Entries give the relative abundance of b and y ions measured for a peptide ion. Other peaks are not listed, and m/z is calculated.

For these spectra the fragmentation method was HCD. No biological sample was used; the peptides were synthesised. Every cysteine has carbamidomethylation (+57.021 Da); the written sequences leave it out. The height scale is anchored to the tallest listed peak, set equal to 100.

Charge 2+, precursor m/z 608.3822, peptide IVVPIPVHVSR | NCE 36
```text
ion 175.119: 3 [y1]
ion 213.160: 74 [b2]
ion 262.151: 3 [y2]
ion 299.177: 2 [y5++]
ion 312.228: 3 [b3]
ion 347.703: 32 [y6++]
ion 361.219: 4 [y3]
ion 404.245: 2 [y7++]
ion 409.281: 1 [b4]
ion 452.772: 2 [y8++]
ion 498.278: 12 [y4]
ion 502.306: 2 [y9++]
ion 597.347: 4 [y5]
ion 694.399: 83 [y6]
ion 807.484: 7 [y7]
ion 904.536: 100 [y8]
ion 1003.605: 14 [y9]
ion 1102.673: 1 [y10]
```

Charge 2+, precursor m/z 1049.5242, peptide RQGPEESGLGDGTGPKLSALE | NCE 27
```text
ion 261.145: 1 [y2]
ion 285.167: 13 [b2]
ion 342.188: 4 [b3]
ion 532.298: 2 [y5]
ion 568.284: 14 [b5]
ion 660.393: 1 [y6]
ion 671.305: 2 [b14++]
ion 697.326: 17 [b6]
ion 719.831: 2 [b15++]
ion 757.445: 13 [y7]
ion 765.886: 3 [y16++]
ion 783.879: 18 [b16++]
ion 784.358: 18 [b7]
ion 814.467: 13 [y8]
ion 840.421: 100 [b17++]
ion 841.380: 6 [b8]
ion 878.934: 2 [y18++]
ion 883.937: 49 [b18++]
ion 915.515: 3 [y9]
ion 919.456: 60 [b19++]
ion 954.464: 29 [b9]
ion 972.536: 67 [y10]
ion 975.998: 91 [b20++]
ion 1011.485: 10 [b10]
ion 1087.563: 3 [y11]
ion 1126.512: 83 [b11]
ion 1144.584: 8 [y12]
ion 1183.534: 10 [b12]
ion 1257.668: 2 [y13]
ion 1284.582: 22 [b13]
ion 1314.690: 2 [y14]
ion 1341.603: 23 [b14]
ion 1401.722: 6 [y15]
ion 1438.656: 1 [b15]
ion 1530.765: 2 [y16]
ion 1566.751: 4 [b16]
ion 1813.881: 2 [y19]
```

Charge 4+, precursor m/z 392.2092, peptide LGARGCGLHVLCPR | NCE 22
```text
ion 171.113: 1 [b2]
ion 391.211: 4 [y6++]
ion 432.202: 2 [y3]
ion 461.737: 3 [b9++]
ion 465.908: 9 [y12+++]
ion 484.915: 100 [y13+++]
ion 545.286: 6 [y4]
ion 644.355: 4 [y5]
ion 672.325: 2 [b7]
```

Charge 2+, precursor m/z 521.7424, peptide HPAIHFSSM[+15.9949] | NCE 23
```text
ion 166.053: 96 [y1]
ion 235.119: 34 [b2]
ion 253.085: 33 [y2]
ion 340.117: 24 [y3]
ion 395.703: 6 [b7++]
ion 419.240: 12 [b4]
ion 439.219: 39 [b8++]
ion 453.213: 95 [y8++]
ion 487.186: 19 [y4]
ion 556.299: 18 [b5]
ion 624.245: 11 [y5]
ion 703.367: 20 [b6]
ion 737.329: 6 [y6]
ion 790.399: 15 [b7]
ion 808.366: 27 [y7]
ion 877.432: 66 [b8]
ion 905.419: 100 [y8]
```